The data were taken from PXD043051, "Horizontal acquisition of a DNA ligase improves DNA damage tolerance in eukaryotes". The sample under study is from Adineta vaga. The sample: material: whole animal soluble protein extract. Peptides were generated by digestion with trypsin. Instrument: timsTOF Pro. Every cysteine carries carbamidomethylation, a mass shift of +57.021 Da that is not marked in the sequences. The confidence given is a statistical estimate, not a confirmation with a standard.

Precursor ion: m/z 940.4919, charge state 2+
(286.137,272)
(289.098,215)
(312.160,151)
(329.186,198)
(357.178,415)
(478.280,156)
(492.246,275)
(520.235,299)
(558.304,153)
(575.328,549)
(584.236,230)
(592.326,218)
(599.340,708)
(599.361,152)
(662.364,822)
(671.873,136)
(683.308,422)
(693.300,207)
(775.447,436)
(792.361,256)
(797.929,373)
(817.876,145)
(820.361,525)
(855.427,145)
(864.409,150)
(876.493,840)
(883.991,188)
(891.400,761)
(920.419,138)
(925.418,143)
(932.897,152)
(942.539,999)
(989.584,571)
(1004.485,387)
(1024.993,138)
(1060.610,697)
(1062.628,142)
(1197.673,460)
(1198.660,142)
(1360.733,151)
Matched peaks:
| m/z | ion |
|---|---|
| 478.280 | y4 |
| 575.328 | y5 +P |
| 662.364 | y6 +S |
| 775.447 | y7 +L |
| 876.493 | y8 +T |
| 989.584 | y9 +L |
| 1060.610 | y10 +A |
| 1197.673 | y11 +H |
| 599.340 | y11(2+) |
| 1360.733 | y12 +Y |
| 797.929 | y14(2+) +AY |
| 855.427 | y15(2+) +D |
| 286.137 | b3 +AVD |
| 357.178 | b4 +A |
| 520.235 | b5 +Y |
| 683.308 | b6 +Y |
| 820.361 | b7 +H |
| 891.400 | b8 +A |
| 1004.485 | b9 +L |
| 558.304 | y5-NH3 |
| 671.873 | y12-H2O(2+) |
| 492.246 | a5 |
Peptide call: AVDAYYHALTLSPGFVR (secure)
Error: +3.4 ppm
Backbone bonds with an ion: 12 of 16
Measured neutral mass: 1878.969 Da
Order not fixed by the main ion series: A1-V2, G14-R17